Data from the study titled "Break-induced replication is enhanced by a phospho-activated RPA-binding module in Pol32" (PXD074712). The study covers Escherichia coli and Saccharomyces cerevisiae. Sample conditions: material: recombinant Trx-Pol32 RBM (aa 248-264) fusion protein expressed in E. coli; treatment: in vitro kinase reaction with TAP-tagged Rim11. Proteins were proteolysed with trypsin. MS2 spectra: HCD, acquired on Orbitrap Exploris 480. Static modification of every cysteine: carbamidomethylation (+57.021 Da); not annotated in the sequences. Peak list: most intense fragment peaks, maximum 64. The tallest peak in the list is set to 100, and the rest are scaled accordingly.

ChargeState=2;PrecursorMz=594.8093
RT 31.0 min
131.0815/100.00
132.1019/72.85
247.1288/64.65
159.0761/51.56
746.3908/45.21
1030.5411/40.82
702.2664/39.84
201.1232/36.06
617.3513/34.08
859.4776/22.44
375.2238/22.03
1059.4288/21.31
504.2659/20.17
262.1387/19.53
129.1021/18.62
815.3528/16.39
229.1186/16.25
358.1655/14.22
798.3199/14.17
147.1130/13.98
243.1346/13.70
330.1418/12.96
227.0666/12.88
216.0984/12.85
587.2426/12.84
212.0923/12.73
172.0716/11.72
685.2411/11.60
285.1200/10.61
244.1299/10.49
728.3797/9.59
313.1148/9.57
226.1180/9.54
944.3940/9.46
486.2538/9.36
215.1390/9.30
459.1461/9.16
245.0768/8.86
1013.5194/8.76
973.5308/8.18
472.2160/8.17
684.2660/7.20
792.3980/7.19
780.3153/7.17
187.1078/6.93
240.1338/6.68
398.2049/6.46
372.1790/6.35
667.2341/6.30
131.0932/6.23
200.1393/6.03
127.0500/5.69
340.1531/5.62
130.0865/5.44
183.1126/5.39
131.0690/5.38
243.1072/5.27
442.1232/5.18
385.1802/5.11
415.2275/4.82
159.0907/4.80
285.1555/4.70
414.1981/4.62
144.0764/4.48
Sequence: SAGNIELELDK, probability 0.99
Chemical formula: C50H85N13O20; Theoretical neutral mass: 1187.6034 Da; Error: +0.6 ppm; Explained intensity: 57%; Backbone bonds with an ion: 9 of 10; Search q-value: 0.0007; From protein: Peptidyl-prolyl cis-trans isomerase A (ppiA, P0AFL5); Protein's organism: Escherichia coli; Neutral mass: 1187.604 Da
Ions assigned: y1-H2O at 129.1021 | y1-NH3 at 130.0865 | a2 at 131.0815 | internal-GN-CO at 144.0764 | y1 at 147.1130 | b2 at 159.0761 | internal-GN at 172.0716 | internal-LD-CO at 201.1232 | internal-IE-CO at 215.1390 | b3 at 216.0984 | internal-LD at 229.1186 | internal-AGN at 243.1072 | internal-IE at 243.1346 | y2-H2O at 244.1299 | y2 at 262.1387 | internal-GNI at 285.1555 | b4-NH3 at 313.1148 | b4 at 330.1418 | internal-ELE at 372.1790 | y3 at 375.2238 | internal-GNIE at 414.1981 | y4-H2O at 486.2538 | y4 at 504.2659 | y5 at 617.3513 | y6-H2O at 728.3797 | y6 at 746.3908 | y7 at 859.4776 | y8 at 973.5308 | y9-NH3 at 1013.5194 | y9 at 1030.5411